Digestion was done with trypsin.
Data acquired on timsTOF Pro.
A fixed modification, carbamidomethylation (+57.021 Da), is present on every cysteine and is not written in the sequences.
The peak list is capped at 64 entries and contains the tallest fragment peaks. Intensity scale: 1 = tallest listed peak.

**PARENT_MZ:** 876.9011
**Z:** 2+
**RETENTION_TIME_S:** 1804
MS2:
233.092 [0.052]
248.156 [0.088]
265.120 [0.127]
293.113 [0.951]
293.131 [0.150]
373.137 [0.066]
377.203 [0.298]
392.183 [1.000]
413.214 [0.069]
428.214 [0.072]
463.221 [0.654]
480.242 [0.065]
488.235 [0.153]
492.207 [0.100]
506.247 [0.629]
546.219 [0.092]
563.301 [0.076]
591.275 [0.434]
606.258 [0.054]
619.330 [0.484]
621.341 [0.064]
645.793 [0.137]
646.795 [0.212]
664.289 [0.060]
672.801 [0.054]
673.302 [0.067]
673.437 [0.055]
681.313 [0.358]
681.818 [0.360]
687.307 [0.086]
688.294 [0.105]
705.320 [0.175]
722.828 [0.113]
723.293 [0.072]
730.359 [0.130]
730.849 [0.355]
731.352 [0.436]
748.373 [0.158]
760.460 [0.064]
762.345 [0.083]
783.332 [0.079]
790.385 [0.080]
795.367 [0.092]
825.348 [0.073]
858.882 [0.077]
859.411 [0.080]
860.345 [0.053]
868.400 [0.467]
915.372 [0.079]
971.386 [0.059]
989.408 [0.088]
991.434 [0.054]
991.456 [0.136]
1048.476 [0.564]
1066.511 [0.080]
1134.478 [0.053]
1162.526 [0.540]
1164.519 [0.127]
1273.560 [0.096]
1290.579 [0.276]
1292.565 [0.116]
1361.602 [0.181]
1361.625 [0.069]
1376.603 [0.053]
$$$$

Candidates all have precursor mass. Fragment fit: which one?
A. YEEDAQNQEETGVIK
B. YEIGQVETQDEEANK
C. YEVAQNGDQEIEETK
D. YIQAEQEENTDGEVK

YEVAQNGDQEIEETK, candidate C.

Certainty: very strong, 99%
Peaks accounted for:
377.203 y3
506.247 y4
619.330 y5
748.373 y6
991.456 y8
1048.476 y9
1162.526 y10
1290.579 y11
645.793 y11(2+)
1361.625 y12
681.313 y12(2+)
730.849 y13(2+)
795.367 y14(2+)
293.113 b2
392.183 b3
463.221 b4
591.275 b5
705.320 b6
762.345 b7
1134.478 b10
1376.603 b12
488.235 y4-H2O
730.359 y6-H2O
731.352 y6-NH3
859.411 y7-NH3
1273.560 y11-NH3
672.801 y12-NH3(2+)
687.307 b6-H2O
688.294 b6-NH3
860.345 b8-NH3
265.120 a2
868.400 prec-NH3(2+)
373.137 internal-DQE
413.214 internal-VAQN
428.214 internal-EVAQ
673.302 y12-NH3(2+) isotope
681.818 y12(2+) isotope